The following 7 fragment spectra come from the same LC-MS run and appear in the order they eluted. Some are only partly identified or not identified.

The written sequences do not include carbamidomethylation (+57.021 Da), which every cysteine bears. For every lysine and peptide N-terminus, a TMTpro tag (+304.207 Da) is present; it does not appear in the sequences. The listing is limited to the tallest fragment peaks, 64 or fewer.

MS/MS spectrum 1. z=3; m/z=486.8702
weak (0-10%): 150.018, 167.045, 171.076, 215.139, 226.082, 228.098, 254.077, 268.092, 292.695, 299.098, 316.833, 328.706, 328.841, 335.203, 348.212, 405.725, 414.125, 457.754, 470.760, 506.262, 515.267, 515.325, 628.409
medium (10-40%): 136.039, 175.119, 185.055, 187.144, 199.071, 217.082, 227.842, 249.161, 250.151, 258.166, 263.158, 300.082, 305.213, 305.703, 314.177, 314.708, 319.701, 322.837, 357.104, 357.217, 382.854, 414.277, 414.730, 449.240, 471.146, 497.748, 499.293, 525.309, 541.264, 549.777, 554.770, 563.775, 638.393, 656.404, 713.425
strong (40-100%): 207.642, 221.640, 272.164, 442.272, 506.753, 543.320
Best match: HTLGDS[Phospho]DNES
Confidence in the match: high
Assigned peaks: 442.272 -> b1 +H; 221.640 -> b1^2+; 543.320 -> b2 +T; 272.164 -> b2^2+; 656.404 -> b3 +L; 328.706 -> b3^2+; 713.425 -> b4 +G; 357.217 -> b4^2+; 414.730 -> b5^2+ +D; 217.082 -> y2-H2O; 525.309 -> b2-H2O; 263.158 -> b2-H2O^2+; 638.393 -> b3-H2O; 319.701 -> b3-H2O^2+; 348.212 -> b4-H2O^2+; 405.725 -> b5-H2O^2+; 449.240 -> b6-H3PO4^2+; 506.753 -> b7-H3PO4^2+; 563.775 -> b8-H3PO4^2+; 414.277 -> a1; 515.325 -> a2; 628.409 -> a3; 187.144 -> internal TL-CO; 215.139 -> internal TL; 305.213 -> whole tag

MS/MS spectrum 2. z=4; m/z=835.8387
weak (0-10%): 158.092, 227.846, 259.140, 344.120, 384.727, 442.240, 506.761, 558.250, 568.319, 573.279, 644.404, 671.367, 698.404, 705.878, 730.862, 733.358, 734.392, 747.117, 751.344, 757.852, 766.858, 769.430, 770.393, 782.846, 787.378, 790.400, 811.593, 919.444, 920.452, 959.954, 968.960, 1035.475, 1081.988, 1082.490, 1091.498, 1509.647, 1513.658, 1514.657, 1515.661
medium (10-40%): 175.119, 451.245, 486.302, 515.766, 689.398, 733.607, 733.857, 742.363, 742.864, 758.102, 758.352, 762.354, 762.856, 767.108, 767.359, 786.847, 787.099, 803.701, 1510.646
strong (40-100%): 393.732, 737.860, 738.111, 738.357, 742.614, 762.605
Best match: RRQPQGQGES[Phospho]EGS[Phospho]S[Phospho]S[Phospho]DEDGSRPLTR
Confidence in the match: high
Assigned peaks: 175.119 -> y1 +R; 486.302 -> y4 +PLT; 393.732 -> y7^2+ +GSR; 451.245 -> y8^2+ +D; 515.766 -> y9^2+ +E; 573.279 -> y10^2+ +D; 671.367 -> b9^2+; 158.092 -> y1-NH3; 259.140 -> y2-NH3; 769.430 -> y7-NH3; 384.727 -> y7-H2O^2+; 442.240 -> y8-H2O^2+; 506.761 -> y9-H2O^2+; 705.878 -> b10-H3PO4^2+; 770.393 -> b11-H3PO4^2+

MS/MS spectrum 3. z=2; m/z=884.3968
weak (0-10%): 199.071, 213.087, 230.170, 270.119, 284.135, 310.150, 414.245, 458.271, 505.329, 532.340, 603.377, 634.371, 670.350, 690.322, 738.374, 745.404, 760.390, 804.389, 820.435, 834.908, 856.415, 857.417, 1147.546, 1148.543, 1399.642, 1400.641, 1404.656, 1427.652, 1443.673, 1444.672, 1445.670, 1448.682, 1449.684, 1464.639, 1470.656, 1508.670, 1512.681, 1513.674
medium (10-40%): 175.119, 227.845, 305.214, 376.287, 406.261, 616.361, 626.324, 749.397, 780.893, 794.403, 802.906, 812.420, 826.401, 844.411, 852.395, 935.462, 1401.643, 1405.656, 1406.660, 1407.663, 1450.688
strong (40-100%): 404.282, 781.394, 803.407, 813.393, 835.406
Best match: TVEDADM[Oxidation]ELTS[Phospho]R at M+1
Confidence in the match: low
Other contenders: TVEDADM[Oxidation]ELT[Phospho]SR at M+1, low
The peaks do not settle the modification site.
Assigned peaks for the leading candidate: 175.119 -> y1 +R; 406.261 -> b1 +T; 505.329 -> b2 +V; 634.371 -> b3 +E; 749.397 -> b4 +D; 820.435 -> b5 +A; 935.462 -> b6 +D; 458.271 -> y4-H3PO4; 616.361 -> b3-H2O; 1147.546 -> b8-CH4SO; 1407.663 -> b10-H2O; 834.908 -> prec-H3PO4^2+; 305.214 -> whole tag; 835.406 -> prec-H3PO4^2+ 13C; 1148.543 -> b8-CH4SO 13C

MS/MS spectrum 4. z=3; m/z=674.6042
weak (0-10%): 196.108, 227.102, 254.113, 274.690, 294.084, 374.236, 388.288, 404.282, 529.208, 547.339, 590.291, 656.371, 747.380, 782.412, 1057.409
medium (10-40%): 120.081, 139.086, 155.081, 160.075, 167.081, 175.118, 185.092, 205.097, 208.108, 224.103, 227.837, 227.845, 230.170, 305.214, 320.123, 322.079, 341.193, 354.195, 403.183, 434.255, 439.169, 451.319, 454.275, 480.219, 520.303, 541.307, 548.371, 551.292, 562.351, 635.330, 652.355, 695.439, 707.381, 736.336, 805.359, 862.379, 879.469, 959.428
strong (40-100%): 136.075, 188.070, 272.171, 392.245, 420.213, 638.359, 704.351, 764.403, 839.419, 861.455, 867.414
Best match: SQDS[Phospho]YPGS[Phospho]PSLS[Phospho]PR
Confidence in the match: very high
Assigned peaks: 175.118 -> y1 +R; 272.171 -> y2 +P; 439.169 -> y3 +S[Phospho]; 736.336 -> y6 +PSL; 1057.409 -> y9 +PGS[Phospho]; 529.208 -> y9^2+; 392.245 -> b1 +S; 520.303 -> b2 +Q; 635.330 -> b3 +D; 341.193 -> y3-H3PO4; 454.275 -> y4-H3PO4; 541.307 -> y5-H3PO4; 638.359 -> y6-H3PO4; 805.359 -> y7-H3PO4; 403.183 -> y7-H3PO4^2+; 862.379 -> y8-H3PO4; 959.428 -> y9-H3PO4; 480.219 -> y9-H3PO4^2+; 704.351 -> b4-H3PO4; 867.414 -> b5-H3PO4; 155.081 -> internal PG; 167.081 -> internal PS-H2O; 185.092 -> internal PS; 322.079 -> internal PGS[Phospho]; 136.075 -> imm Y; 305.214 -> whole tag

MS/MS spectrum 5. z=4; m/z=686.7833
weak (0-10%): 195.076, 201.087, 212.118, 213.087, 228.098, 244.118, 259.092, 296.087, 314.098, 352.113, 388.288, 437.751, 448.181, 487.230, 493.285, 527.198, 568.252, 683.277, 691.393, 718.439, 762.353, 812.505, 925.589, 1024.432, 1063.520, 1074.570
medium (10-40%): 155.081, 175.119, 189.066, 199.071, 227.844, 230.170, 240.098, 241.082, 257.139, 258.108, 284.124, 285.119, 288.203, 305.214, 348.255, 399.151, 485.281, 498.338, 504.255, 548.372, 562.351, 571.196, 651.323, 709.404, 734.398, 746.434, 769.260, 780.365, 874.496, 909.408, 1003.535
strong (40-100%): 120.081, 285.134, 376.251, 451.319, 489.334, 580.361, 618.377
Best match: ALEQQEAES[Phospho]DS[Phospho]S[Phospho]DTEEK
Confidence in the match: low
Other contenders: ALEQQEAES[Phospho]DSS[Phospho]DT[Phospho]EEK, very low; ALEQQEAESDS[Phospho]S[Phospho]DT[Phospho]EEK, very low; ALEQQEAES[Phospho]DS[Phospho]SDT[Phospho]EEK, very low
The peaks do not settle the modification site.
Assigned peaks for the leading candidate: 451.319 -> y1 +K; 580.361 -> y2 +E; 709.404 -> y3 +E; 376.251 -> b1 +A; 489.334 -> b2 +L; 618.377 -> b3 +E; 746.434 -> b4 +Q; 874.496 -> b5 +Q; 1003.535 -> b6 +E; 1074.570 -> b7 +A; 562.351 -> y2-H2O; 691.393 -> y3-H2O; 348.255 -> a1; 718.439 -> a4; 201.087 -> internal EA; 240.098 -> internal EQ-H2O; 241.082 -> internal EE-H2O; 258.108 -> internal EQ; 259.092 -> internal EE; 305.214 -> whole tag

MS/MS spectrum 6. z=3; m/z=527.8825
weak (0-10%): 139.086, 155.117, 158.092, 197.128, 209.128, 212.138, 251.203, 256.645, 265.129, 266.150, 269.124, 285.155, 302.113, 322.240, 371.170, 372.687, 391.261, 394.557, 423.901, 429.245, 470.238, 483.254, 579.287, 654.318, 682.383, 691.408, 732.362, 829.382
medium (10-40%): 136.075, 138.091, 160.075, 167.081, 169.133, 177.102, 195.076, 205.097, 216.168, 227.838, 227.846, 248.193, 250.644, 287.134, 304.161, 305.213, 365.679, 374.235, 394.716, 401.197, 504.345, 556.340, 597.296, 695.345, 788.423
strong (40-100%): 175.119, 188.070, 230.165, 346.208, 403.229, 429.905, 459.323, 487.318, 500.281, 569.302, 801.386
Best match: S[Phospho]LS[Phospho]YS[Phospho]PVER
Confidence in the match: high
Assigned peaks: 175.119 -> y1 +R; 304.161 -> y2 +E; 403.229 -> y3 +V; 500.281 -> y4 +P; 250.644 -> y4^2+; 158.092 -> y1-NH3; 287.134 -> y2-NH3; 483.254 -> y4-NH3; 569.302 -> y5-H3PO4; 285.155 -> y5-H3PO4^2+; 732.362 -> y6-H3PO4; 487.318 -> b2-H3PO4; 654.318 -> b3-H3PO4; 136.075 -> imm Y; 305.213 -> whole tag

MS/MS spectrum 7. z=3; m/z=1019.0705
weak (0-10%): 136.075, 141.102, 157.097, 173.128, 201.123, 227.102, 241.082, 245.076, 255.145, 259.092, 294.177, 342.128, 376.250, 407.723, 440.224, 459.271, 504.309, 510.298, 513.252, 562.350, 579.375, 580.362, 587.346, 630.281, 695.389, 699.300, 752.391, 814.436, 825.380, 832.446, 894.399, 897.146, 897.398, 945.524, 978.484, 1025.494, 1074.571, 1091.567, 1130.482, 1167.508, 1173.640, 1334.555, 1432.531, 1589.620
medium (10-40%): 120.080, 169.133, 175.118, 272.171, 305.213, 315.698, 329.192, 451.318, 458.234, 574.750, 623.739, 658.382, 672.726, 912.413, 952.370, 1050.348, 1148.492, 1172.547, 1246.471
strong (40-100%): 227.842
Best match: AQT[Phospho]ASSIEVGVGEPVS[Phospho]S[Phospho]DS[Phospho]GDEGPR
Confidence in the match: very high
Assigned peaks: 175.118 -> y1 +R; 272.171 -> y2 +P; 329.192 -> y3 +G; 458.234 -> y4 +E; 630.281 -> y6 +GD; 376.250 -> b1 +A; 504.309 -> b2 +Q; 1172.547 -> b8; 255.145 -> y2-NH3; 440.224 -> y4-H2O; 699.300 -> y7-H3PO4; 672.726 -> y12-H3PO4^2+; 587.346 -> b3-H3PO4; 658.382 -> b4-H3PO4; 825.380 -> b5-H2O; 832.446 -> b6-H3PO4; 912.413 -> b6-H2O; 945.524 -> b7-H3PO4; 1025.494 -> b7-H2O; 1074.571 -> b8-H3PO4; 1173.640 -> b9-H3PO4; 305.213 -> whole tag

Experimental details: Material from Homo sapiens was analysed. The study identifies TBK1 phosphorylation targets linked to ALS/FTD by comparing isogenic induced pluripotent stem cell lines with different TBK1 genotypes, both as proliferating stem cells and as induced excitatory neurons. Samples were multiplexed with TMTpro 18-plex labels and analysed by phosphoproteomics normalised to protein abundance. Sample conditions: method: TMTpro 18-plex, Orbitrap HCD MS2. enzyme=trypsin. The peptide ions were fragmented by HCD.